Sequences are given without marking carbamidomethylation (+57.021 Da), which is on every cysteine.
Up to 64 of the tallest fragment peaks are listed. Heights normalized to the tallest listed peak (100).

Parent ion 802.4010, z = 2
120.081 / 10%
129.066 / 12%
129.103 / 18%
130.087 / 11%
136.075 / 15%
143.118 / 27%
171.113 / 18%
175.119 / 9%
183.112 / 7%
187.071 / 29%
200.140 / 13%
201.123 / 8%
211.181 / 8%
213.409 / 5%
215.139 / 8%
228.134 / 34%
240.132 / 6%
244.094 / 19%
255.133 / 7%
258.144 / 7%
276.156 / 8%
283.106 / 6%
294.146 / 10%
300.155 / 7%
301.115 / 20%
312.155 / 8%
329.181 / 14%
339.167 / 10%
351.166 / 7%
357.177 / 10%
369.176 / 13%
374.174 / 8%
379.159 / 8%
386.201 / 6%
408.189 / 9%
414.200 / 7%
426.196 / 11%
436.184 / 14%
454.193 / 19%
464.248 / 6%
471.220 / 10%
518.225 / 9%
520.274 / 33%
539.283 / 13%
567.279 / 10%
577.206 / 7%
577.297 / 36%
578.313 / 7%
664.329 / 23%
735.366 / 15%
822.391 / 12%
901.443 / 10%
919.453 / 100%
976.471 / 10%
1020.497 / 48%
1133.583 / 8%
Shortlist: {"GLGENITPSASGPFEK": 0.99}
PTMs: none
Precursor error: -0.9 ppm
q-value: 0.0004
Observed mass: 1602.787 Da
Order taken from the database: G1-L2, P13-F14, E15-K16
Fragment annotation:
120.081 / 10% = F immonium
129.066 / 12% = ?
129.103 / 18% = y1-H2O
130.087 / 11% = y1-NH3
136.075 / 15% = ?
143.118 / 27% = a2
171.113 / 18% = b2
175.119 / 9% = ?
183.112 / 7% = ?
187.071 / 29% = int. GE
200.140 / 13% = a3
201.123 / 8% = ?
211.181 / 8% = ?
213.409 / 5% = ?
215.139 / 8% = int. IT
228.134 / 34% = b3
240.132 / 6% = ?
244.094 / 19% = int. EN
255.133 / 7% = ?
258.144 / 7% = y2-H2O
276.156 / 8% = y2
283.106 / 6% = ?
294.146 / 10% = ?
300.155 / 7% = int. LGE
301.115 / 20% = int. GEN
312.155 / 8% = ?
329.181 / 14% = a4
339.167 / 10% = b4-H2O
351.166 / 7% = ?
357.177 / 10% = b4
369.176 / 13% = ?
374.174 / 8% = ?
379.159 / 8% = ?
386.201 / 6% = ?
408.189 / 9% = ?
414.200 / 7% = int. LGEN
426.196 / 11% = ?
436.184 / 14% = ?
454.193 / 19% = b5-NH3
464.248 / 6% = ?
471.220 / 10% = b5
518.225 / 9% = ?
520.274 / 33% = y4
539.283 / 13% = ?
567.279 / 10% = b6-NH3
577.206 / 7% = ?
577.297 / 36% = y5
578.313 / 7% = ?
664.329 / 23% = y6
735.366 / 15% = y7
822.391 / 12% = y8
901.443 / 10% = y9-H2O
919.453 / 100% = y9
976.471 / 10% = ?
1020.497 / 48% = y10
1133.583 / 8% = y11

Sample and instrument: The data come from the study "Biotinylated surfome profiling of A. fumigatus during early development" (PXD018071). The sample was taken from Aspergillus fumigatus CEA10. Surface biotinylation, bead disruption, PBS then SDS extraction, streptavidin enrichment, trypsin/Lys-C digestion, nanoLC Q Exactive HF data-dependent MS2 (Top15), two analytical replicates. Conditions of this sample: strain: CEA10; extract: SDS buffer extract. The protease here was trypsin. Data were collected on Q Exactive HF.